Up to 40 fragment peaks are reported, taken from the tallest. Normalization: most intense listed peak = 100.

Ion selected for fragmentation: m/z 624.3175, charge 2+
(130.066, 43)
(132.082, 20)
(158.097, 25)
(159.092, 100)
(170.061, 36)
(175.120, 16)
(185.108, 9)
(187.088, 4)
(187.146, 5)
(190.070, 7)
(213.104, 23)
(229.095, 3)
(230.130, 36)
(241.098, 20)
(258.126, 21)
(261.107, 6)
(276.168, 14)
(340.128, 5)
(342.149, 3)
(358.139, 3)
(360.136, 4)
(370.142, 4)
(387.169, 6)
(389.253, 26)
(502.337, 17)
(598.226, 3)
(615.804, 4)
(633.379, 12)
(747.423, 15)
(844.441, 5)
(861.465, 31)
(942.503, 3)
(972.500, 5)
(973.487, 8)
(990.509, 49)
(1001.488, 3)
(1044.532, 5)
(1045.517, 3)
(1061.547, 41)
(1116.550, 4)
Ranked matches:
1. WAENNMILTR - high
Modified residues: none; Stretches of unproven order: none
Explained peaks: 159.092 [W immonium] | 175.120 [y1] | 229.095 [int. NN] | 230.130 [a2] | 258.126 [b2] | 276.168 [y2] | 340.128 [int. ENN-H2O] | 358.139 [int. ENN] | 360.136 [int. NNM] | 387.169 [b3] | 389.253 [y3] | 502.337 [y4] | 598.226 [b5-NH3] | 615.804 [prec-NH3 2+] | 633.379 [y5] | 747.423 [y6] | 844.441 [y7-NH3] | 861.465 [y7] | 972.500 [y8-H2O] | 973.487 [y8-NH3] | 990.509 [y8] | 1061.547 [y9]

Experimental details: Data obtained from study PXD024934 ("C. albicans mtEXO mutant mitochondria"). Sample origin: Candida albicans. Conditions of this sample: material: isolated mitochondria; extract: FASP trypsin digest. The digestion used trypsin. The measurements used LTQ Orbitrap Elite as the mass spectrometer and HCD for fragmentation.